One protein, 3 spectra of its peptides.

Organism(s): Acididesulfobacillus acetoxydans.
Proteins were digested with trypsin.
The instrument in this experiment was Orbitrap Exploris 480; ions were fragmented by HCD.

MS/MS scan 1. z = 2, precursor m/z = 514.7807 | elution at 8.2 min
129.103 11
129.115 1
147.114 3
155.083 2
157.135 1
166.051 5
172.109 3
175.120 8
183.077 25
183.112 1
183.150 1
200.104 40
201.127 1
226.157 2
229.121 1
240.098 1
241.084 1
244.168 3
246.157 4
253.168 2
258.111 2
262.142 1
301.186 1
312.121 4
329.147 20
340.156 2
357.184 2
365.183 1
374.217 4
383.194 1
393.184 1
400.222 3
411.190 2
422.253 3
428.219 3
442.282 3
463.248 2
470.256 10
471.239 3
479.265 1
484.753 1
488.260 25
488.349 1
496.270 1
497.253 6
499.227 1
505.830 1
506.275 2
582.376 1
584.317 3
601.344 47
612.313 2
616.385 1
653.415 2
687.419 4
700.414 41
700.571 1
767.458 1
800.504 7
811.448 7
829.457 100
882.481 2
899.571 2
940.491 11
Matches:
* AQEVLNQAR	99%
Assigned peaks:
  175.120 y1
  246.157 y2
  374.217 y3
  488.260 y4
  601.344 y5
  700.414 y6
  829.457 y7
  479.265 y8++
  200.104 b2
  329.147 b3
  428.219 b4
  471.239 y4-NH3
  584.317 y5-NH3
  811.448 y7-H2O
  940.491 y8-NH3
  470.256 y8-H2O++
  183.077 b2-NH3
  312.121 b3-NH3
  411.190 b4-NH3
  172.109 a2
  400.222 a4
  229.121 int(EV)
  240.098 int(QE-H2O)
  258.111 int(QE)
  129.115 Imm-R
Further peaks fit a co-eluting peptide: ARLGALANDK (2+), giving y1 147.114, y2 262.142, b6 582.376, b7 653.415, b8 767.458, b9 882.481

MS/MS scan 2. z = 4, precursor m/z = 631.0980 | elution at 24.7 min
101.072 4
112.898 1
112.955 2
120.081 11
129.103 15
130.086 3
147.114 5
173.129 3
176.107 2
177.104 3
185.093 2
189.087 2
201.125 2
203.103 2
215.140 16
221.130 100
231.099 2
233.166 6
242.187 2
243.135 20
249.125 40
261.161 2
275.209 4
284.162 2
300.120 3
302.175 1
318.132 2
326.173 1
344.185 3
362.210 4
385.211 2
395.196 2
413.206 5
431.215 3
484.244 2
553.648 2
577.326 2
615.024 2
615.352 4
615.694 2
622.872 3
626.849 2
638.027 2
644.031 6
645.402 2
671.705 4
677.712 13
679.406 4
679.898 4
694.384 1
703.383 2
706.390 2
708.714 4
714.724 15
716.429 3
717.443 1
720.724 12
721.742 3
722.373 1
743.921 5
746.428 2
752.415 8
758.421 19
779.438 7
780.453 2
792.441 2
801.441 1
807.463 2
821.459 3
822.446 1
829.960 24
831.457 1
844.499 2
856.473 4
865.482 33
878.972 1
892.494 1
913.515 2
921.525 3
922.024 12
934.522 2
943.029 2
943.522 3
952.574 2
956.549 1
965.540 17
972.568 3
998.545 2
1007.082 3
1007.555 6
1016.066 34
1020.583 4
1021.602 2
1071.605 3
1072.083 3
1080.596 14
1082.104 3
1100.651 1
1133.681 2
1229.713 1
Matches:
* TFIETSLATAEKEKQQAEQIKK	99%
Assigned peaks:
  147.114 y1
  275.209 y2
  645.402 y5
  716.429 y6
  844.499 y7
  1100.651 y9
  615.352 y10++
  679.406 y11++
  743.921 y12++
  779.438 y13++
  829.960 y14++
  553.648 y14+++
  865.482 y15++
  577.326 y15+++
  922.024 y16++
  615.024 y16+++
  965.540 y17++
  644.031 y17+++
  1016.066 y18++
  677.712 y18+++
  1080.596 y19++
  720.724 y19+++
  758.421 y20+++
  249.125 b2
  362.210 b3
  129.103 y1-H2O
  130.086 y1-NH3
  821.459 y14-NH3++
  856.473 y15-H2O++
  913.515 y16-NH3++
  1007.555 y18-NH3++
  1072.083 y19-NH3++
  221.130 a2
  173.129 int(SL-CO)
  189.087 int(TS)
  201.125 int(SL)
  203.103 int(ET-CO)
  215.140 int(IE-CO)
  231.099 int(ET)
  233.166 int(FI-CO)
  242.187 int(IK)
  243.135 int(IE)
  261.161 int(FI)
  284.162 int(TSL-H2O)
  300.120 int(ETS-H2O)
  302.175 int(TSL)
  318.132 int(ETS)
  326.173 int(IET-H2O)
  344.185 int(IET)
  431.215 int(IETS)
  101.072 Imm-Q
  120.081 Imm-F

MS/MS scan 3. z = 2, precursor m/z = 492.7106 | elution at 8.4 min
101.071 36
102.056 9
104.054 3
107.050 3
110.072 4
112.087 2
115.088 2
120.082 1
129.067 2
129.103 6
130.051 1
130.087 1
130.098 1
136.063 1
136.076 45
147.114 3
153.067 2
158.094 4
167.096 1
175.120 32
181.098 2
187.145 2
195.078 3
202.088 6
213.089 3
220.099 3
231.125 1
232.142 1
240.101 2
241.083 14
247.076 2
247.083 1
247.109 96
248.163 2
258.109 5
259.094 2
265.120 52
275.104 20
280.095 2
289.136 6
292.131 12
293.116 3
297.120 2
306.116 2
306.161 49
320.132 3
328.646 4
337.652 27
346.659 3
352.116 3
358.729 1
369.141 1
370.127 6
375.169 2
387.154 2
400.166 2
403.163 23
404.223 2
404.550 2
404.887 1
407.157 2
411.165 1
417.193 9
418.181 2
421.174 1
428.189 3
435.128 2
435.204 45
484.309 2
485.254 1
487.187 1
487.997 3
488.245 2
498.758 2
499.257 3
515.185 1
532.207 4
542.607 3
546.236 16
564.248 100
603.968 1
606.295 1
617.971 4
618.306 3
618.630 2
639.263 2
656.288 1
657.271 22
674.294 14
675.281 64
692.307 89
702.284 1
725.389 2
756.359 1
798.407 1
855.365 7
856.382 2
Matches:
* EYQEEMR	99%
Assigned peaks:
  175.120 y1
  306.161 y2
  435.204 y3
  564.248 y4
  692.307 y5
  346.659 y5++
  855.365 y6
  428.189 y6++
  293.116 b2
  421.174 b3
  158.094 y1-NH3
  289.136 y2-NH3
  417.193 y3-H2O
  418.181 y3-NH3
  546.236 y4-H2O
  674.294 y5-H2O
  675.281 y5-NH3
  337.652 y5-H2O++
  275.104 b2-H2O
  403.163 b3-H2O
  532.207 b4-H2O
  102.056 a1
  265.120 a2
  240.101 int(QE-H2O)
  241.083 int(EE-H2O)
  258.109 int(QE)
  259.094 int(EE)
  292.131 int(YQ)
  369.141 int(QEE-H2O)
  387.154 int(QEE)
  101.071 Imm-Q
  104.054 Imm-M
  112.087 Imm-R-NH3
  136.076 Imm-Y

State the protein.
ATP synthase subunit b (atpF, A0A8S0X330).

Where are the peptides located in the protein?
TFIETSLATAEKEKQQAEQIKK (40-61), EYQEEMR (62-68), AQEVLNQAR (89-97).

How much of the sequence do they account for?
Covered: 38 of 162 residues = 23%.